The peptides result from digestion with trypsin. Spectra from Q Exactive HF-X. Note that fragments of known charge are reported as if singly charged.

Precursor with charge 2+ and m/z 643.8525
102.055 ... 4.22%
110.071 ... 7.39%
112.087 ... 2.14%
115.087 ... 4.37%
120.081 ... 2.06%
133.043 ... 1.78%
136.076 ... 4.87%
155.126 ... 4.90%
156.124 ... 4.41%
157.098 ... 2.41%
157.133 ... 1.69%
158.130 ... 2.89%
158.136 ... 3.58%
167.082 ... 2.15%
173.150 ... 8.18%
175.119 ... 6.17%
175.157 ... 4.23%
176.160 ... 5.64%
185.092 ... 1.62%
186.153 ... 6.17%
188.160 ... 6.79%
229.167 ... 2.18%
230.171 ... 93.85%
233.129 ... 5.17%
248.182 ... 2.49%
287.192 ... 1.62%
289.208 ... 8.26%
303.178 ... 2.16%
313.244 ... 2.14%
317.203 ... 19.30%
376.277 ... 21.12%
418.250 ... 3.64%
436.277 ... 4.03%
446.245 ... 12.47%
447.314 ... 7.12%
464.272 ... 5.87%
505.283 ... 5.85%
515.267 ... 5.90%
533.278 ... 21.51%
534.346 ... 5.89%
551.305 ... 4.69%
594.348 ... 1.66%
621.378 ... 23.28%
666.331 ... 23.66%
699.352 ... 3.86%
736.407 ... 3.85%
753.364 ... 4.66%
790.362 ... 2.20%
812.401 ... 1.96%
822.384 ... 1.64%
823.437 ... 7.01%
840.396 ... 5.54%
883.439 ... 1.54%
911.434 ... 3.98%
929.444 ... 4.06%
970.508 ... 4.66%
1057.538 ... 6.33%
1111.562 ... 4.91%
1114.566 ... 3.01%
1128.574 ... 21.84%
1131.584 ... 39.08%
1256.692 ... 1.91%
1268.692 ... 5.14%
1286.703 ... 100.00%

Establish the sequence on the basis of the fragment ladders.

A precursor at m/z 643.8525 with charge 2+ means a neutral mass of 1285.690 Da.

y series, C-terminal end first, starting from the mass of water plus a proton (19.018):
y1 376.277: +357.259 = K(+229.16)
y2 447.314: +71.037 = A
y3 534.346: +87.032 = S
y4 621.378: +87.032 = S
y5 736.407: +115.029 = D
y6 823.437: +87.030 = S
y7 970.508: +147.071 = F
Step from the last y ion to MH+: 316.19 = S with the terminal +229.16

b ions in order from the N-terminus, measured from a proton (1.007):
b1 317.203: +316.196 = S with the terminal +229.16
b2 464.272: +147.069 = F
b3 551.305: +87.033 = S
b4 666.331: +115.026 = D
b5 753.364: +87.033 = S
b6 840.396: +87.032 = S
b7 911.434: +71.038 = A
Taking water and the last b ion from MH+ leaves 357.25 = K(+229.16)

Assigned peptide (+229.16)-SFSDSSAK(+229.16), theoretical mass 1285.692 Da.

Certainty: 0.99
Fragment ions: 376.277 (y(1)), 447.314 (y(2)), 534.346 (y(3)), 621.378 (y(4)), 736.407 (y(5)), 823.437 (y(6)), 970.508 (y(7)), 317.203 (b(1)), 464.272 (b(2)), 551.305 (b(3)), 666.331 (b(4)), 753.364 (b(5)), 840.396 (b(6)), 911.434 (b(7)), 822.384 (b(6)-H2O), 289.208 (a(1)), 436.277 (a(2)), 812.401 (a(6)), 883.439 (a(7)), 1286.703 (precursor), 120.081 (F immonium), 230.171 (intact tag)